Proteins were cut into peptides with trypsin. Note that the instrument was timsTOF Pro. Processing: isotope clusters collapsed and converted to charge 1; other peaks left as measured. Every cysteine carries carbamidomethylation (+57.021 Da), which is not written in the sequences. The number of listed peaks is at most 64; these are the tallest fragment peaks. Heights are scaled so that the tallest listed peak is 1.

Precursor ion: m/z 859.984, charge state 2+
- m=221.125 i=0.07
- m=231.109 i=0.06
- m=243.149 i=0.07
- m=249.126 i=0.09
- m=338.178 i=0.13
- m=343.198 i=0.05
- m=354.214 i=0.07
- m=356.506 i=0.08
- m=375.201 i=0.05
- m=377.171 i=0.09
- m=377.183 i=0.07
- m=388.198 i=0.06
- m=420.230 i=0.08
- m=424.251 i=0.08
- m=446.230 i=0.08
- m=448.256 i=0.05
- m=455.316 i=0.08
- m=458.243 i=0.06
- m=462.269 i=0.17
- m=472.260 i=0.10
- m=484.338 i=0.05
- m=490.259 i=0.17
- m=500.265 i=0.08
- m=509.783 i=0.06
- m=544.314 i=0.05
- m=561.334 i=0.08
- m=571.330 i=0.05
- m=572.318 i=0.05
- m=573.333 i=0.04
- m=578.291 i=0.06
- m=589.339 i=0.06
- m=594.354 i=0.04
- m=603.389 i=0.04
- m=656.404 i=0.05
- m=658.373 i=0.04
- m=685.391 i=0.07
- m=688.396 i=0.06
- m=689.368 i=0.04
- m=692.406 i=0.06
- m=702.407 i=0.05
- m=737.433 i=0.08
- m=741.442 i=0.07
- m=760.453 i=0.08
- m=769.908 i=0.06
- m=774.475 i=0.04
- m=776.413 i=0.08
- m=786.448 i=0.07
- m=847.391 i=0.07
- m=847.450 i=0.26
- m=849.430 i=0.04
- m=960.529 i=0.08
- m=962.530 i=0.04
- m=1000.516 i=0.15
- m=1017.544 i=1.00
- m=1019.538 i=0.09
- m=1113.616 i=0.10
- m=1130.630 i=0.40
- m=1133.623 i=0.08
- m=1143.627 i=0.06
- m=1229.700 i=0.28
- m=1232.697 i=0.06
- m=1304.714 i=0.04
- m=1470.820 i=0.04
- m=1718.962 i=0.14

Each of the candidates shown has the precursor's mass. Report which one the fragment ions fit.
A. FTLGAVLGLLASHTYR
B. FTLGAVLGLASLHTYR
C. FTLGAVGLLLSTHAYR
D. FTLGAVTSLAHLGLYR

The answer is B. The number of matched b and y ions is 12 for A, 14 for B, 10 for C and 8 for D.

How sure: almost certain
Ions assigned:
mz,ion
338.18,y2 +YR
689.37,y5 +LHT
776.41,y6 +S
847.45,y7 +A
960.53,y8 +L
1017.54,y9 +G
1130.63,y10 +L
1229.70,y11 +V
1470.82,y14 +LGA
786.45,y15^2 +T
249.13,b2 +FT
490.26,b5 +LGA
589.34,b6 +V
702.41,b7 +L
1000.52,y9-17
500.27,y9-18^2
1113.62,y10-17
231.11,b2-18
472.26,b5-18
571.33,b6-18
741.44,b8-18
221.13,a2
462.27,a5
1718.96,prec
343.20,int. TLGA